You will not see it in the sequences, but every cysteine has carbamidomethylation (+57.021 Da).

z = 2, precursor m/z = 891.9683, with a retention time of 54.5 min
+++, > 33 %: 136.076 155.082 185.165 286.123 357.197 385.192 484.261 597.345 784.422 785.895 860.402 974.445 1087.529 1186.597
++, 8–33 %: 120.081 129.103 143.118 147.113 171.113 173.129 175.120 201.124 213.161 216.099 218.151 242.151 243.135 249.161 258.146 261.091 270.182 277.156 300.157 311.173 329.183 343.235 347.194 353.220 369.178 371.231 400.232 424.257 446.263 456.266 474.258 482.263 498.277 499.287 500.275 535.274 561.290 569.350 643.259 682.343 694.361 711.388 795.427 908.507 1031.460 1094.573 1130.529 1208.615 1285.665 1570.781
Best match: VIPGMVVINPSDDVEAK (99%)
Modified residues: none | Elemental formula: C78H131N19O26S | Monoisotopic mass: 1781.9233 Da | Precursor error: -0.7 ppm | Share of listed intensity explained: 59% | Backbone bonds with an ion: 11 of 16 | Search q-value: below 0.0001 | Precursor neutral mass: 1781.922 Da | Order not fixed by the main ion series: V1-I2, P3-M5, P10-D12
Peak assignments:
ion	m/z
y1	147.113
y2	218.151
y3	347.194
y4	446.263
y5	561.290
y8	860.402
y9	974.445
y10	1087.529
y11	1186.597
y12	1285.665
y15	1570.781
y15++	785.895
b2	213.161
b5	498.277
b6	597.345
y1-H2O	129.103
y2-NH3	201.124
y3-H2O	329.183
a2	185.165
a6	569.350
int PGM	286.123
int VEA	300.157
int PGMV	385.192
int VINP	424.257
int PGMVV	484.261
int PSDDVE	643.259
Looks chimeric with: LYNDANGELLFEATSK, 2+, precursor 892.94. Ions: b2 277.156, y5 535.274, y6 682.343, y7 795.427, y8 908.507, y10 1094.573, y11 1208.615

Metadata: The sample: organism: mouse cecal microbiota; treatment: 100% U-13C glucose labelling; medium: deoxygenated M9 medium with 0.3 g/L sodium thioglycolate; setting: anaerobic incubation. Enzyme used for proteolysis: trypsin. The peptide ions were fragmented by HCD; the mass spectrometer was Orbitrap Fusion Lumos.